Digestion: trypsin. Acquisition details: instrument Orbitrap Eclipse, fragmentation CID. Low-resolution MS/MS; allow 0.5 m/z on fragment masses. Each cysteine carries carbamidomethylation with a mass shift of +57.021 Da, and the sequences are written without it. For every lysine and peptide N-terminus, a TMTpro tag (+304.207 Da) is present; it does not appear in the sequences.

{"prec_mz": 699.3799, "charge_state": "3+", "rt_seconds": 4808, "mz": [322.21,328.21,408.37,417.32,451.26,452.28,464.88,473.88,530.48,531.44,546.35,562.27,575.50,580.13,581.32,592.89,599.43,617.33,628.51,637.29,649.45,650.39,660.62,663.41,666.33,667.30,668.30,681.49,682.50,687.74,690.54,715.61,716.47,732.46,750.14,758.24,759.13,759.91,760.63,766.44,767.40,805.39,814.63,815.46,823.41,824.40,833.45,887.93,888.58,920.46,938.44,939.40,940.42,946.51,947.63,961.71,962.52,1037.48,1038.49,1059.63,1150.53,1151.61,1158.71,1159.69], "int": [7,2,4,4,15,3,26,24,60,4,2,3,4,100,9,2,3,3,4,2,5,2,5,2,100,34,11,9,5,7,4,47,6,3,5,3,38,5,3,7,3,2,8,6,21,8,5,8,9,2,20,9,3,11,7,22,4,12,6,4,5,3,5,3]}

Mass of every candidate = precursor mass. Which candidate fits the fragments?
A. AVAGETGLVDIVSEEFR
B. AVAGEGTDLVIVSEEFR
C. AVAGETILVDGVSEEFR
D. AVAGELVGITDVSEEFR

It's C: AVAGETILVDGVSEEFR.

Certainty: near certain, 99%
Ion assignments: 322.21 y2, 451.26 y3, 452.28 y3 isotope, 473.88 b7++, 530.48 b8++, 546.35 b3, 562.27 y4-H2O, 580.13 b9++, 666.33 b11++, 667.30 y5, 668.30 y5 isotope, 715.61 b12++, 732.46 b5, 759.13 b13++, 766.44 y6, 767.40 y6 isotope, 814.63 b14-H2O++, 823.41 y7, 824.40 y7 isotope, 833.45 b6, 887.93 b15++, 920.46 y8-H2O, 938.44 y8, 939.40 y8 isotope, 946.51 b7, 947.63 b7 isotope, 961.71 b16++, 1037.48 y9, 1038.49 y9 isotope, 1059.63 b8, 1150.53 y10, 1151.61 y10 isotope, 1158.71 b9, 1159.69 b9 isotope